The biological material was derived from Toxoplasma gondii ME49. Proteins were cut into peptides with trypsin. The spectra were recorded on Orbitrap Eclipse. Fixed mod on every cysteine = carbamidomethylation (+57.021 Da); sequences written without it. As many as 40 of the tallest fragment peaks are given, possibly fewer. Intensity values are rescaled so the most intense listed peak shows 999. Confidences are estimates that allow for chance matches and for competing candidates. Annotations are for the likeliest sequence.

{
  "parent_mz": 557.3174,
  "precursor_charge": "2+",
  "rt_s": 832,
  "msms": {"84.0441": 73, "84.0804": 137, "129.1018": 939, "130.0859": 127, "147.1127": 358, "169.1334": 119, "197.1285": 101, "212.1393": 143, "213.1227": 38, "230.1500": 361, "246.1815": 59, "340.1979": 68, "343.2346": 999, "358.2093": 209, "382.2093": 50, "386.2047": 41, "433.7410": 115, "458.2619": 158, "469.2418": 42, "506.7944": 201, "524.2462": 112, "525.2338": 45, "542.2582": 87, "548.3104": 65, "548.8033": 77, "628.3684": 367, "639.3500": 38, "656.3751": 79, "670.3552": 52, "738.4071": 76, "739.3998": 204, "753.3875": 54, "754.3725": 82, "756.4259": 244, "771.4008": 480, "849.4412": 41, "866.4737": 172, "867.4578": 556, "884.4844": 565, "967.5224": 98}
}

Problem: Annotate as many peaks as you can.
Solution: y1 147.1127; y2 246.1815; y3 343.2346; y4 458.2619; y6 628.3684; y7 756.4259; y8 884.4844; y9++ 506.7944; b2 230.1500; b3 358.2093; b6 656.3751; b7 771.4008; b7++ 386.2047; b9 967.5224; y1-H2O 129.1018; y1-NH3 130.0859; y7-NH3 739.3998; y8-H2O 866.4737; y8-NH3 867.4578; y8-H2O++ 433.7410; b2-H2O 212.1393; b2-NH3 213.1227; b3-H2O 340.1979; b4-NH3 469.2418; b6-NH3 639.3500; b7-H2O 753.3875; b7-NH3 754.3725; precursor-H2O++ 548.3104; precursor-NH3++ 548.8033; int PV-CO 169.1334; int PV 197.1285; Imm-Q-NH3 84.0441; Imm-K-NH3 84.0804

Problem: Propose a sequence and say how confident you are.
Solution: TKQQGIDPVK - almost certain

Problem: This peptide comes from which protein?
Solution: Rhoptry metalloprotease toxolysin TLN1 (TLN1, S8G9G0), residues 247 to 256.

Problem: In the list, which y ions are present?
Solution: y1, y2, y3, y4, y6, y7, y8 and y9.

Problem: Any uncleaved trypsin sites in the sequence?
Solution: Missed cleavage count: 1; located after K2.